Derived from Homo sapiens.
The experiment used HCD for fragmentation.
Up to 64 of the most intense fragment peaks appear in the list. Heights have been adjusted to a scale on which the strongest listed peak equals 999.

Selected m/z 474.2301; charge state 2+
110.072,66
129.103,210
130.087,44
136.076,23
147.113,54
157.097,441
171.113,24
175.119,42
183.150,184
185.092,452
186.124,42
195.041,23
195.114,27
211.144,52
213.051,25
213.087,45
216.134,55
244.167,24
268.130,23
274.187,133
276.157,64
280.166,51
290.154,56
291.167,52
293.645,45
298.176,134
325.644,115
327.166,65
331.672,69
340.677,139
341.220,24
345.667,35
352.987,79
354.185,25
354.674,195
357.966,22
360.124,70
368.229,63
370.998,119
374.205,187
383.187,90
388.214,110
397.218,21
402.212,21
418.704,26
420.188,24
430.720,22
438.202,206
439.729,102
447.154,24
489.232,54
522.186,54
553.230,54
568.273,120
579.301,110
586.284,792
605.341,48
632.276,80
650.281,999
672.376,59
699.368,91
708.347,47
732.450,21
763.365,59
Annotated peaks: y1 at 147.113, y3 at 291.167, y4 at 438.202, y5 at 553.230, y6 at 650.281, y6++ at 325.644, y7 at 763.365, b2 at 185.092, b3 at 298.176, y1-H2O at 129.103, y1-NH3 at 130.087, y2-H2O at 186.124, y4-CH4SO at 374.205, y4-H2O at 420.188, y5-CH4SO at 489.232, y6-CH4SO at 586.284, y6-H2O at 632.276, y6-CH4SO++ at 293.645, y7-CH4SO at 699.368, b3-H2O at 280.166, a2 at 157.097, PI-CO internal at 183.150, PI internal at 211.144, PD internal at 213.087, PDM[Oxidation] internal at 360.124, PDM[Oxidation]S internal at 447.154
Peptide matches:
1. SPIPDM[Oxidation]SGK [99%]
Formula: C39H66N10O15S | Bond coverage: 6 of 8 | Precursor neutral mass: 946.446 Da